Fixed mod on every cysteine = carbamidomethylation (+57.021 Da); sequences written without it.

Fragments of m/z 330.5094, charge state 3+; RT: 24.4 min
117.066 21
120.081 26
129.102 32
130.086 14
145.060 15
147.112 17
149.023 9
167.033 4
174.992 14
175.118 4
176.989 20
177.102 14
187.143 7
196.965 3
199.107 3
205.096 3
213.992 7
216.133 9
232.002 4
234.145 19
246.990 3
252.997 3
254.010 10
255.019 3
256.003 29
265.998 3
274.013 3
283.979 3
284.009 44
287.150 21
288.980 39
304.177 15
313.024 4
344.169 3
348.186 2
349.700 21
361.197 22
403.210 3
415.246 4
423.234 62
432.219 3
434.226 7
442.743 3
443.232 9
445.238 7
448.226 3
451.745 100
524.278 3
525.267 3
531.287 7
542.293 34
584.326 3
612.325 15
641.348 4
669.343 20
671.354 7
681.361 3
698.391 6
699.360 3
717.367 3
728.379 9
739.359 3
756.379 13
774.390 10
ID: SGFRPPNSK - 99%
PTMs: none | Elemental formula: C43H68N14O13 | Intensity explained: 59% | Backbone bonds with an ion: 8 of 8 | From protein: Trinucleotide repeat-containing gene 6B protein (TNRC6B, Q9UPQ9) | Residues: 1116-1124 | Precursor neutral mass: 988.506 Da | Stretches of unproven order: none
Peak identities: 147.112 is y1, 234.145 is y2, 348.186 is y3, 445.238 is y4, 542.293 is y5, 698.391 is y6, 349.700 is y6++, 423.234 is y7++, 451.745 is y8++, 145.060 is b2, 448.226 is b4, 756.379 is b7, 129.102 is y1-H2O, 130.086 is y1-NH3, 216.133 is y2-H2O, 524.278 is y5-H2O, 525.267 is y5-NH3, 681.361 is y6-NH3, 442.743 is y8-H2O++, 443.232 is y8-NH3++, 117.066 is a2, 728.379 is a7, 177.102 is internal-GF-CO, 205.096 is internal-GF, 304.177 is internal-FR, 361.197 is internal-GFR, 120.081 is imm F

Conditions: The sample originates from Homo sapiens. Protein cleavage by trypsin. Peptide fragmentation: HCD.